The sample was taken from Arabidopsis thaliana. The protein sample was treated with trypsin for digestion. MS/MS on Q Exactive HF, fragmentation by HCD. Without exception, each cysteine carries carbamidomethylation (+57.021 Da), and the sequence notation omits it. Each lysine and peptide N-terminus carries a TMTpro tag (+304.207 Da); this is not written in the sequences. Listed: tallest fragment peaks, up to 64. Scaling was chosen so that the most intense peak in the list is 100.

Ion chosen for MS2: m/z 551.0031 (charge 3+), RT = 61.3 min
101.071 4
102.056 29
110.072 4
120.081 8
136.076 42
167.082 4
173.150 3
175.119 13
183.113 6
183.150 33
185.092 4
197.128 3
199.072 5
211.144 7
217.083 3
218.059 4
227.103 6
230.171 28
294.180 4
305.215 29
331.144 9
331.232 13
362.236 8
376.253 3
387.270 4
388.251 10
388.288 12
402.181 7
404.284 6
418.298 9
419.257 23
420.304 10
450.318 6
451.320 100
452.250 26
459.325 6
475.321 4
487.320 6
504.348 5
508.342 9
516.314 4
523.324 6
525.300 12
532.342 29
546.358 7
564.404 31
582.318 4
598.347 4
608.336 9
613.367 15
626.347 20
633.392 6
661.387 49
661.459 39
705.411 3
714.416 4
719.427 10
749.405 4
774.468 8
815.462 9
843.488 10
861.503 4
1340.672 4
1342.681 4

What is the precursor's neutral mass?
1649.987 Da. Working: subtract the proton mass 1.00728 from the m/z, then multiply by 3.

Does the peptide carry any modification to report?
None.

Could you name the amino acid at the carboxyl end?
Lysine, i.e. K.

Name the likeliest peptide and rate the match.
{"NLELSEPIK": "secure, 99%"}

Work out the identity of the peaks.
* 102.06 = Imm-E
* 305.22 = cleaved tag
* 331.23 = y3^2
* 419.26 = b1
* 451.32 = y1
* 504.35 = a2
* 532.34 = b2
* 564.40 = y2
* 633.39 = a3
* 661.39 = b3
* 661.46 = y3
* 774.47 = b4
* 843.49 = b5-H2O
* 861.50 = b5